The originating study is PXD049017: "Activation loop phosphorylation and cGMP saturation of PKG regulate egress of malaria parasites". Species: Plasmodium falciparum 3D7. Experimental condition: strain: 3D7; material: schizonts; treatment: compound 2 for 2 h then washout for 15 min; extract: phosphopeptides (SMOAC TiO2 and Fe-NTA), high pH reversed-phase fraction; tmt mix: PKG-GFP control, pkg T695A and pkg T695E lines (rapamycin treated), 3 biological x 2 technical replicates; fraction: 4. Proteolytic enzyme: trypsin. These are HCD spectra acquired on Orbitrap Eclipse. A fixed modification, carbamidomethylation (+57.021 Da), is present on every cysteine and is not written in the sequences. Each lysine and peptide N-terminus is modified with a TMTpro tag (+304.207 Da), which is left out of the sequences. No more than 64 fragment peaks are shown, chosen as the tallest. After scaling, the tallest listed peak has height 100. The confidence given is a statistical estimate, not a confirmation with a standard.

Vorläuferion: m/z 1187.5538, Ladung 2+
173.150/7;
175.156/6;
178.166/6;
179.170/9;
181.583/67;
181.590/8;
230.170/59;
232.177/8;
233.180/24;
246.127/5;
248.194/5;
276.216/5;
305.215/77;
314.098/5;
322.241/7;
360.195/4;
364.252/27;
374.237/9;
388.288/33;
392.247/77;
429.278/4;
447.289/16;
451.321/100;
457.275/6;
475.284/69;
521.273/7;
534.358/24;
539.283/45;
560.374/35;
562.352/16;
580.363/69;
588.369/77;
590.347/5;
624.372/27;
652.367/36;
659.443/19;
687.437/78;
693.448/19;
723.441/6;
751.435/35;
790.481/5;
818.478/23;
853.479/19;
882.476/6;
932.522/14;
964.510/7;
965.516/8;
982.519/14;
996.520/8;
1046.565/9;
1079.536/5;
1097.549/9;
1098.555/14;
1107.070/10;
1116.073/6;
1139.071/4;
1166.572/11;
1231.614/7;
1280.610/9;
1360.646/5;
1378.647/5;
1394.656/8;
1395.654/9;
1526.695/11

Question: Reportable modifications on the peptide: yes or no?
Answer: Yes, record oxidation on M2 and phosphorylation on S8.

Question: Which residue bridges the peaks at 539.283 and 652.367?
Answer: Gap: 113.084 | Match: leucine or isoleucine (L/I) | Residue mass: 113.084

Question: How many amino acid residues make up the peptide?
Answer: It contains 14 residues.

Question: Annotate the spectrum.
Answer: 451.321 = y_1, 580.363 = y_2, 693.448 = y_3, 853.479 = y_4, 982.519 = y_5, 1097.549 = y_6, 392.247 = b_1, 539.283 = b_2, 652.367 = b_3, 751.435 = b_4, 882.476 = b_5, 996.520 = b_6, 562.352 = y_2-18, 964.510 = y_5-18, 1079.536 = y_6-18, 1166.572 = y_7-98, 1280.610 = y_8-98, 1394.656 = y_9-98, 475.284 = b_2-64, 521.273 = b_2-18, 588.369 = b_3-64, 687.437 = b_4-64, 818.478 = b_5-64, 932.522 = b_6-64, 1046.565 = b_7-64, 364.252 = a_1, 624.372 = a_3, 723.441 = a_4, 360.195 = int(M(ox)IV), 305.215 = whole tag, 965.516 = y_5-18 13C, 1395.654 = y_9-98 13C

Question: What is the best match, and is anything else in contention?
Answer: SM(ox)IVMNNS(ph)DECIEK
ID confidence: 99%

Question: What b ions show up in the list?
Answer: b1, b2, b3, b4, b5 and b6.

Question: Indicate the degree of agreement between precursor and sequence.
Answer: The m/z calculates to 1187.5529, so the error is +0.7 ppm.